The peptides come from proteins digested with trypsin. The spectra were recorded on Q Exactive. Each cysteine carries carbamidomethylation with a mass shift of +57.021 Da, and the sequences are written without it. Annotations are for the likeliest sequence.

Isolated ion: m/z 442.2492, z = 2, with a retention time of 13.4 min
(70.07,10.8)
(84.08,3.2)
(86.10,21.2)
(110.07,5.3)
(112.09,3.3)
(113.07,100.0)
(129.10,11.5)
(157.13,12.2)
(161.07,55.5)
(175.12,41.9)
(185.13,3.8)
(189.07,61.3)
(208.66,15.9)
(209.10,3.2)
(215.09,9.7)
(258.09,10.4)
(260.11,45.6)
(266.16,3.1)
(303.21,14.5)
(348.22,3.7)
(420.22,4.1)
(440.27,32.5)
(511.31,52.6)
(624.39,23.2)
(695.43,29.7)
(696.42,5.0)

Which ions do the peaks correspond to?
b2	189.07
a2	161.07
y4	511.31
b3	260.11
y1	175.12
y3	440.27
y6	695.43
y5	624.39
L/I immonium	86.10
y2	303.21
internal-AL-CO	157.13
H immonium	110.07
internal-AL	185.13
y6²⁺	348.22
R-NH3 immonium	112.09
internal-AH	209.10
K-NH3 immonium	84.08
internal-HK	266.16

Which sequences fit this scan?
GMALAHKR - 99%